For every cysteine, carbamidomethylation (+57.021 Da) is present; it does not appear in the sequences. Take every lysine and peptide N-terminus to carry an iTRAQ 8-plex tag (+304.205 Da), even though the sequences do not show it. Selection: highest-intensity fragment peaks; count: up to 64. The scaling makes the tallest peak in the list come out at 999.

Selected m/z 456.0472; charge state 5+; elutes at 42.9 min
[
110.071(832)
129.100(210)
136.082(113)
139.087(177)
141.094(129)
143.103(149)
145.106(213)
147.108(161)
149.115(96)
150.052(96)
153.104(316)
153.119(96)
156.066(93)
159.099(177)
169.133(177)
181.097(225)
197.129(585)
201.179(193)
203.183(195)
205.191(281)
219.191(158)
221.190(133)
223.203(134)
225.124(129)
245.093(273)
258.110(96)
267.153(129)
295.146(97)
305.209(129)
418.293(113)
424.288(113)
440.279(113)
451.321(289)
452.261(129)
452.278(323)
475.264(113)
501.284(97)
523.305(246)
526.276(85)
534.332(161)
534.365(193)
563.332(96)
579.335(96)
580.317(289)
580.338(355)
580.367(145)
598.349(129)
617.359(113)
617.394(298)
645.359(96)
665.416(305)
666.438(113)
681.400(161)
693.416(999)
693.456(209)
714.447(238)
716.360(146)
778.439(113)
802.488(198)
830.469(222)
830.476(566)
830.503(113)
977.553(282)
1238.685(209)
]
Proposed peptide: FAGLHFFNPVPM(+15.99)M(+15.99)K
Certainty: 0.99
Mods: oxidation on M12 and oxidation on M13 | Molecular formula: C93[13C]14H162N24[15N]2O24S2 | Calculated monoisotopic mass: 2275.2107 Da | Explained intensity: 36% | Bonds covered: 9 of 13 | Stretches of unproven order: F7-N8, P9-M12
Peak assignments: imm H (110.071), whole tag (305.209), a1 (424.288), y1 (451.321), b1 (452.278), b2 (523.305), b3 (580.338), y2 (598.349), b4 (693.416), y4-CH4SO (778.439), a5 (802.488), b5 (830.476), b6 (977.553), b8 (1238.685)

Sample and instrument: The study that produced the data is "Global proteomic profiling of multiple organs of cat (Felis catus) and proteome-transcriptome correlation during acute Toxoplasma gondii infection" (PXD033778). Organism of origin: Felis catus. The sample: time: 7 days post-infection. Digestion was done with trypsin. The experiment used TripleTOF 5600 as its mass spectrometer.